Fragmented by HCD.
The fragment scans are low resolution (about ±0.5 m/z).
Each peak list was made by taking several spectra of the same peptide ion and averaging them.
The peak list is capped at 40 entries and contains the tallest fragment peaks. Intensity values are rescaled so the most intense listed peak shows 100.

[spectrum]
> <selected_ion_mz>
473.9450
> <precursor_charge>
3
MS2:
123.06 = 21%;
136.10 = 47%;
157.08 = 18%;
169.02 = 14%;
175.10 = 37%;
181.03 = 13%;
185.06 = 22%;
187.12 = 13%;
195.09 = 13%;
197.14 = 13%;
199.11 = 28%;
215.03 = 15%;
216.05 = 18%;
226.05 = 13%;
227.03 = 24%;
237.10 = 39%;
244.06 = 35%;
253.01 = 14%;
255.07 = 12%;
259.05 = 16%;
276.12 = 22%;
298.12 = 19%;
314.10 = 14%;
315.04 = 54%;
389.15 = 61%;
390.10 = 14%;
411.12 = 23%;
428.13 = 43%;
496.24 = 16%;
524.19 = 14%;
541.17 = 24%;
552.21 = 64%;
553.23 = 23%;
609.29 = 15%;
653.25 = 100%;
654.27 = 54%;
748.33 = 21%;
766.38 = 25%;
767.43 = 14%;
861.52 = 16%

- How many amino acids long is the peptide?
  Residues: 12.

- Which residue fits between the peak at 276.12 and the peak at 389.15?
  Gap of 113.03 observed, consistent with residue mass 113.08 for leucine or isoleucine (L/I).

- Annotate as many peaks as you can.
  imm. Y	136.10
y(1)-H2O	157.08
y(1)	175.10
y(3) 2+	195.09
a(2)	216.05
b(2)-H2O	226.05
b(2)-NH3	227.03
b(2)	244.06
y(2)-NH3	259.05
y(2)	276.12
b(3)-NH3	298.12
b(3)	315.04
y(3)	389.15
y(3) isotope	390.10
b(4)-NH3	411.12
b(4)	428.13
b(5)-NH3	524.19
b(5)	541.17
y(4)	552.21
y(5)	653.25
y(6)-H2O	748.33
y(6)	766.38

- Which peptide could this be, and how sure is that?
  NEALLLLTYLTR (prob. 99%)

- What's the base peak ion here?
  For m/z 653.25, the assignment is y(5): the last 5 residues (TYLTR), charge 1+.